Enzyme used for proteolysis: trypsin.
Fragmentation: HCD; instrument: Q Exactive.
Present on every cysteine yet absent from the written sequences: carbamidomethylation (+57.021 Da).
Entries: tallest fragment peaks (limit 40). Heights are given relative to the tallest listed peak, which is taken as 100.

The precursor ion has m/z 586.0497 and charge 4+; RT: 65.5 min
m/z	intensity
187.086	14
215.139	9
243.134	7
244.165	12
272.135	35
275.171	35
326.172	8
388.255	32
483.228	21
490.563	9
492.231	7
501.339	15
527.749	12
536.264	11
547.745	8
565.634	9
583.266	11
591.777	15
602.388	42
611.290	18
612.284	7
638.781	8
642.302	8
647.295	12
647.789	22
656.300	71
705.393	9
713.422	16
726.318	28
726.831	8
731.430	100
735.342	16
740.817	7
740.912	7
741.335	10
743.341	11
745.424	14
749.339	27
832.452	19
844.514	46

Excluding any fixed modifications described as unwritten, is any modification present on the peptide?
Negative.

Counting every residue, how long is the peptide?
Number of residues: 20.

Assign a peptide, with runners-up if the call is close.
1) RDPNQDKEAQEWIETILGAK (high)

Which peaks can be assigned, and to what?
- 275.17: y3+
- 388.26: y4+
- 501.34: y5+
- 602.39: y6+
- 731.43: y7+
- 844.51: y8+
- 272.14: b2+
- 483.23: b4+
- 611.29: b5+
- 726.32: b6+
- 492.23: b8++
- 527.75: b9++
- 591.78: b10++
- 656.30: b11++
- 749.34: b12++
- 713.42: y7-H2O+
- 583.27: b10-NH3++
- 647.30: b11-H2O++
- 647.79: b11-NH3++
- 215.14: int(TI)
- 243.13: int(IE)

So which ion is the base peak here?
The peak at m/z 731.430 is assigned to y7+, which represents the last 7 residues (ETILGAK), charge 1+.

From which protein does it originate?
Calponin-homology (CH) domain-containing protein (PSYICH_LOCUS7591, A0A9P0CUG5), residues 15 to 34.

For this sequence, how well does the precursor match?
A theoretical m/z of 586.0500 puts the error at -0.6 ppm.